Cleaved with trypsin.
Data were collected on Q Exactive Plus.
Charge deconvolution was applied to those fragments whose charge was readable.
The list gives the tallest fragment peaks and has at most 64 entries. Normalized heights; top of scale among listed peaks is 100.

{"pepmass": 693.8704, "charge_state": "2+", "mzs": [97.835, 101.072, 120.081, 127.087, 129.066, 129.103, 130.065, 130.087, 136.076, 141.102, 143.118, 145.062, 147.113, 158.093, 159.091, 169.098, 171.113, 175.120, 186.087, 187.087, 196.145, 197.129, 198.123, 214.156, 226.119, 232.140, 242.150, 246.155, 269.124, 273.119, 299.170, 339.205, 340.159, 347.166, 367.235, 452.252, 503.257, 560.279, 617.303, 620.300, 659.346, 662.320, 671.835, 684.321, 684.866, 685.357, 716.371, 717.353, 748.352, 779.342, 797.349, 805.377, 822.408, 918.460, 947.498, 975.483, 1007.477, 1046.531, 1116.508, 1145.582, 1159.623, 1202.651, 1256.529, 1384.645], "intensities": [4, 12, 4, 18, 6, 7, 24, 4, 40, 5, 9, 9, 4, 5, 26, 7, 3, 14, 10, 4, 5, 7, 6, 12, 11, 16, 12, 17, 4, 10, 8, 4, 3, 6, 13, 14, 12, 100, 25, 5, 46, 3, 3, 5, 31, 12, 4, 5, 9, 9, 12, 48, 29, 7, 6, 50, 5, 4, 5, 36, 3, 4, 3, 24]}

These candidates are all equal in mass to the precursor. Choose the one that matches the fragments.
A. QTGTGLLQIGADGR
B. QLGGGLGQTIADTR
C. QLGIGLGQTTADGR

Candidate C. Matched ions (b and y): 4 for A, 4 for B and 11 for C.

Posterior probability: 0.99
Ion assignments: y(1) = 175.120; y(2) = 232.140; y(3) = 347.166; y(6) = 620.300; y(7) = 748.352; y(8) = 805.377; y(9) = 918.460; y(10) = 975.483; y(12) = 1145.582; b(2) = 242.150; b(3) = 299.170; y(1)-NH3 = 158.093; b(5)-NH3 = 452.252; a(1) = 101.072; a(2) = 214.156; p-H2O^2+ = 684.866; p-NH3^2+ = 685.357